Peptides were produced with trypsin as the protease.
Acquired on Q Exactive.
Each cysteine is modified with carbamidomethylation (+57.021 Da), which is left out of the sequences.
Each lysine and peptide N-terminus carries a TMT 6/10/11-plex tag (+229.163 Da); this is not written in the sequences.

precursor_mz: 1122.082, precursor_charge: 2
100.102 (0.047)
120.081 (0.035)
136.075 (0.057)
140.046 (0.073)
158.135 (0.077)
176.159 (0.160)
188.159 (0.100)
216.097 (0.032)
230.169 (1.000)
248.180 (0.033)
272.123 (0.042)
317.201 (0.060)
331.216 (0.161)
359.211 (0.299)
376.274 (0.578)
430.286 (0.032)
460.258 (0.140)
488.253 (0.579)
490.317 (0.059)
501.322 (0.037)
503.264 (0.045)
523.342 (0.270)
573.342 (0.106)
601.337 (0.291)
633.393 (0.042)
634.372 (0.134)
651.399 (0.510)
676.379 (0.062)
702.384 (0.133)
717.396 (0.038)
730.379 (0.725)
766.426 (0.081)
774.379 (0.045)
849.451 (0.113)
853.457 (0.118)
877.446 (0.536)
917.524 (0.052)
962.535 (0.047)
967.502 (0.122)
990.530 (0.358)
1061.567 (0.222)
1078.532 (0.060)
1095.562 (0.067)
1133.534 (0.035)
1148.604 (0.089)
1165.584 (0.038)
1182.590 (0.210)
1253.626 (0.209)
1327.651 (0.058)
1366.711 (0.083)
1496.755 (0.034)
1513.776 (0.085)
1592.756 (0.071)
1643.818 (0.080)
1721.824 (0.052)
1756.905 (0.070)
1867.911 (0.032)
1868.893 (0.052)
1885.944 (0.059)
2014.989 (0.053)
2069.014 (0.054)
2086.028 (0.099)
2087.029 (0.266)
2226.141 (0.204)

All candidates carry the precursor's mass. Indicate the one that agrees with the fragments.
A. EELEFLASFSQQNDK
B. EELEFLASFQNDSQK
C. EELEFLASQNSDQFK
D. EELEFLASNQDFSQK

C, sequence EELEFLASQNSDQFK.

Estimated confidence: near certain
Assigned peaks:
120.081  imm. F
216.097  internal SQ
230.169  cleaved tag
331.216  a(1)
359.211  b(1)
376.274  y(1)
460.258  a(2)
488.253  b(2)
523.342  y(2)
573.342  a(3)
601.337  b(3)
633.393  y(3)-H2O
634.372  y(3)-NH3
651.399  y(3)
702.384  a(4)
730.379  b(4)
766.426  y(4)
849.451  a(5)
853.457  y(5)
877.446  b(5)
962.535  a(6)
967.502  y(6)
990.530  b(6)
1061.567  b(7)
1078.532  y(7)-NH3
1095.562  y(7)
1148.604  b(8)
1182.590  y(8)
1253.626  y(9)
1366.711  y(10)
1496.755  y(11)-NH3
1513.776  y(11)
1592.756  b(12)